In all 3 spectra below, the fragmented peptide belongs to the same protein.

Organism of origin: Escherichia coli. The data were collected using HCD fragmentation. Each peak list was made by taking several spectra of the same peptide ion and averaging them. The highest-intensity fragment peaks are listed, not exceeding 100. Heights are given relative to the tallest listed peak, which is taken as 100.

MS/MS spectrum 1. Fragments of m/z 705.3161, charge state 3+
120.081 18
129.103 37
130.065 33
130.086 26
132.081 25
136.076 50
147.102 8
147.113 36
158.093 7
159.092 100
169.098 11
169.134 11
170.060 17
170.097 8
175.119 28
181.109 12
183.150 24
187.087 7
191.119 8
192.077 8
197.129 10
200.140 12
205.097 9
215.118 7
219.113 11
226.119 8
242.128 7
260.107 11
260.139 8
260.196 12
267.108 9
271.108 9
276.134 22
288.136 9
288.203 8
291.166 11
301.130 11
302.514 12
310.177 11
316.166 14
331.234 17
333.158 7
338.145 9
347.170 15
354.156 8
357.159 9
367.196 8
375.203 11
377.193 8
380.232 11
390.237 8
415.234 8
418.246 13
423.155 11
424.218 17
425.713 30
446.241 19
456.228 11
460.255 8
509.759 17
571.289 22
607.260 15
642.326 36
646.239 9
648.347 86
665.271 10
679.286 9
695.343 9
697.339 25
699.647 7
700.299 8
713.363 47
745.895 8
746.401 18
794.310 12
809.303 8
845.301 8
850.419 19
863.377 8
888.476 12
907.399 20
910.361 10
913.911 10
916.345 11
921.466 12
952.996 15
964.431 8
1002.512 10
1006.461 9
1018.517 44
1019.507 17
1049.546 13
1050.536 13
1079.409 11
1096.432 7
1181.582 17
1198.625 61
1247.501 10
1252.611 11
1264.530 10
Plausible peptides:
1) WTNC[Carbamidomethyl]YHAYPAHAAFGGYK (very high)
Annotated peaks:
ion	m/z
y1 +K	147.113
y2 +Y	310.177
y3 +G	367.196
y4 +G	424.218
y5 +F	571.289
y6 +A	642.326
y7 +A	713.363
y8 +H	850.419
y8++	425.713
y9 +A	921.466
y10 +P	1018.517
y10++	509.759
y11 +Y	1181.582
y12 +A	1252.611
y13++ +H	695.343
y16++ +NC[Carbamidomethyl]Y	913.911
y17++ +T	964.431
b2 +WT	288.136
b8	1096.432
b10 +PA	1264.530
y1-H2O	129.103
y1-NH3	130.086
b6-NH3	845.301
b6-NH3++	423.155
b7-NH3	916.345
b8-NH3	1079.409
b10-NH3	1247.501
a2	260.139
parent-NH3+++	699.647
internal AFG	276.134
internal AFGG	333.158
internal AAFG	347.170
internal PAHA	377.193
Imm-F	120.081
Imm-Y	136.076
Imm-W	159.092
y10 isotope	1019.507

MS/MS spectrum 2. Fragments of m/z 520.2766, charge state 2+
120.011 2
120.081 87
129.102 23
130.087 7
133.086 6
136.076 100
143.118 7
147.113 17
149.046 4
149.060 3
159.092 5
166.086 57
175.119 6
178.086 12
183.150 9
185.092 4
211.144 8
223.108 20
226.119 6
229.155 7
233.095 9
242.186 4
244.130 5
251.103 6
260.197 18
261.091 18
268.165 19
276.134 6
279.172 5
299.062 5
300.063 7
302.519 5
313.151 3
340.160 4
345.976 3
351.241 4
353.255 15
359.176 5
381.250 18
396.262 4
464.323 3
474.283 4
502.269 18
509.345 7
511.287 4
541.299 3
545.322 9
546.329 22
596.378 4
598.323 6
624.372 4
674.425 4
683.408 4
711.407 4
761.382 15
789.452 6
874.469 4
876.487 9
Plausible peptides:
1) YSDKPLGLF (very high)
Annotated peaks:
ion	m/z
y1 +F	166.086
y2 +L	279.172
y5 +PLG	546.329
y6 +K	674.425
y7 +D	789.452
y8 +S	876.487
b2 +YS	251.103
b7	761.382
b8 +L	874.469
b2-H2O	233.095
a2	223.108
internal PL-CO	183.150
internal PL	211.144
internal DK	244.130
internal PLG	268.165
internal PLGL	381.250
internal KPLG	396.262
Imm-F	120.081
Imm-Y	136.076

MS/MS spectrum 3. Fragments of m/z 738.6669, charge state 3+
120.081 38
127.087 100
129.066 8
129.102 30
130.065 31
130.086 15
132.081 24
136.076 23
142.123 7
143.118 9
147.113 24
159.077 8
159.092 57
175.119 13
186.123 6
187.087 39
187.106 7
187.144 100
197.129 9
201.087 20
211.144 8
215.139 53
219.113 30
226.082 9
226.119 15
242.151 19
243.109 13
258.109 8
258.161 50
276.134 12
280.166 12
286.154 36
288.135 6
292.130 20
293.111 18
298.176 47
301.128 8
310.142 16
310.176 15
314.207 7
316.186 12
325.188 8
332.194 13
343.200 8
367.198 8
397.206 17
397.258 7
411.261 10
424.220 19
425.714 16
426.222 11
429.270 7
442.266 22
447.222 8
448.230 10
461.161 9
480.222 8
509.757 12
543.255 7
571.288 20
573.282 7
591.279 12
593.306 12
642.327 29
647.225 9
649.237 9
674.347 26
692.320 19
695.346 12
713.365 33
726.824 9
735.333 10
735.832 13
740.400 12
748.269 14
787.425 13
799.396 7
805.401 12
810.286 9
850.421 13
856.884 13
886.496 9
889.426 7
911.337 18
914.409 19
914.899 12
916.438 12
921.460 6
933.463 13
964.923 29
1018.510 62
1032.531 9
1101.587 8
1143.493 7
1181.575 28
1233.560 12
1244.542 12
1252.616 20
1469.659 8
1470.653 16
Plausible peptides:
1) VWTN[Deamidated]C[Carbamidomethyl]YHAYPAHAAFGGYK (very high)
Annotated peaks:
ion	m/z
y1 +K	147.113
y2 +Y	310.176
y3 +G	367.198
y4 +G	424.220
y5 +F	571.288
y6 +A	642.327
y7 +A	713.365
y8 +H	850.421
y8++	425.714
y9 +A	921.460
y10 +P	1018.510
y10++	509.757
y11 +Y	1181.575
y12 +A	1252.616
y13++ +H	695.346
y15++ +C[Carbamidomethyl]Y	856.884
y16++ +N[Deamidated]	914.409
y17++ +T	964.923
b2 +VW	286.154
y1-H2O	129.102
y1-NH3	130.086
a2	258.161
internal AFG	276.134
internal PAHAA	448.230
internal C[Carbamidomethyl]YH	461.161
Imm-F	120.081
Imm-Y	136.076
Imm-W	159.092
y8++ isotope	426.222
y16++ isotope	914.899

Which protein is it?
Aldehyde dehydrogenase B (aldB, P37685).

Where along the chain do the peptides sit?
VWTNCYHAYPAHAAFGGYK (460-478), WTNCYHAYPAHAAFGGYK (461-478), YSDKPLGLF (504-512).

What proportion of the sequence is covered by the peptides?
Residue count: 28 covered of 512 total (5%).